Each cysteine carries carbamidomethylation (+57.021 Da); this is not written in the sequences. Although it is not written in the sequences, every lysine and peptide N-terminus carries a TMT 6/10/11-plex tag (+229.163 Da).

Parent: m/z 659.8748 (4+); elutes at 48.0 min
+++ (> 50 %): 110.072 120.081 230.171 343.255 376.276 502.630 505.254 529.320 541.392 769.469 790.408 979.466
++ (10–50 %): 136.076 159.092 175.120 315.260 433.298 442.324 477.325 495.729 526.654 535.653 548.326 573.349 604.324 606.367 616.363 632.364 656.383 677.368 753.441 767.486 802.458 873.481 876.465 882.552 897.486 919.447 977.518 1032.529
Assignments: 110.072 -> imm(H), 159.092 -> imm(W), 175.120 -> y1, 230.171 -> whole tag, 442.324 -> b2, 502.630 -> b9 3+, 505.254 -> y4, 535.653 -> b10 3+, 541.392 -> b3, 573.349 -> b11 3+, 604.324 -> y5, 616.363 -> b12 3+, 753.441 -> b9 2+, 767.486 -> b5, 790.408 -> y6, 919.447 -> y7, 1032.529 -> y8
Plausible peptides:
1. VLVPEHEKDVLEWVACVR	high, 98%
Share of listed intensity explained: 48%
From protein: Prolyl endopeptidase (Prep, O70196)
Location: 328-345
Organism: Rattus norvegicus
Precursor neutral mass: 2635.470 Da
Residues whose order the peaks leave open: V1-L2, P4-E5, H6-D9, A15-V17

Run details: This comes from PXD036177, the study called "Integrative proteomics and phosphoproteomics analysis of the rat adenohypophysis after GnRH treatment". Organism(s): Rattus norvegicus. Recorded for this sample: material: adenohypophysis; multiplexed conditions: negative control and GnRH (gonadorelin) treated. enzyme=trypsin. Which instrument and fragmentation? Q Exactive HF and HCD.